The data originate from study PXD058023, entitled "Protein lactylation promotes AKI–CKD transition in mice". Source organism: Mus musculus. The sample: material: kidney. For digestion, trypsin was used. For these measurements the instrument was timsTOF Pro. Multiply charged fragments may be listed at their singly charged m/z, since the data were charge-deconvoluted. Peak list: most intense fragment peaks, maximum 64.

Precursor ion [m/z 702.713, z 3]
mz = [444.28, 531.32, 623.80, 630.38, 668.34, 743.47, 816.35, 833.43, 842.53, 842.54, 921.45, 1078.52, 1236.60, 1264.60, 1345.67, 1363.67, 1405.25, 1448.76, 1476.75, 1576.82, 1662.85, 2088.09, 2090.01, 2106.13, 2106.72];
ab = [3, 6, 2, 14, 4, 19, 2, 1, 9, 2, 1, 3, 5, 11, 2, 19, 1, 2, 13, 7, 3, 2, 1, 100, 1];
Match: GGPEK[hydroxyisobutyryl]HEVTGWVLVSPLSK
How sure: 35%
Neutral mass: 2105.117 Da
Fragment ions: 444.28 (y4) | 531.32 (y5) | 623.80 (b11-H2O(2+)) | 630.38 (y6) | 743.47 (y7) | 842.53 (y8) | 1078.52 (b10) | 1236.60 (a11) | 1264.60 (b11) | 1345.67 (b12-H2O) | 1363.67 (b12) | 1448.76 (a13) | 1476.75 (b13) | 1662.85 (b15) | 2106.13 (precursor)